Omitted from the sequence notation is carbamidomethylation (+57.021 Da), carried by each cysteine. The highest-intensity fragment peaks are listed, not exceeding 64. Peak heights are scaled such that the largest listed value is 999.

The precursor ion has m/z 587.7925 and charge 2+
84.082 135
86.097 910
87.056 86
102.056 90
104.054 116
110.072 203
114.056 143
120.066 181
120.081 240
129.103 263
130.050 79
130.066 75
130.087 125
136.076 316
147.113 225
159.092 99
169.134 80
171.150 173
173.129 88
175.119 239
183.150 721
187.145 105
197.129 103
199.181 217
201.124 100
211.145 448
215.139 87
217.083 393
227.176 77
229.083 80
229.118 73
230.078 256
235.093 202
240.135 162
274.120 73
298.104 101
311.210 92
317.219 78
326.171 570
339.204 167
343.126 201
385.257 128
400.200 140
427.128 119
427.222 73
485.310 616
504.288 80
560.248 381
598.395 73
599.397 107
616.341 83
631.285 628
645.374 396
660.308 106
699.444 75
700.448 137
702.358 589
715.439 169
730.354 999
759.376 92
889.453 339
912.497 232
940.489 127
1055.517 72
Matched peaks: no ion series assigned
Candidates, best first: unknown
Precursor neutral mass: 1173.570 Da

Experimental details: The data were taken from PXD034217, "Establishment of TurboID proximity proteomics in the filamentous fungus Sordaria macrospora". The sample under study is from Sordaria macrospora. Recorded for this sample: material: mycelium; medium: Sordaria Westergaard's medium with 50 nM biotin and 40 mg/L arginine; time: 4 days growth; treatment: biotin boost 10 µM, 30 min; extract: biotin affinity purification (Strep-Tactin). Digestion protease: trypsin. Instrument | Q Exactive HF. Note that fragments of known charge are reported as if singly charged.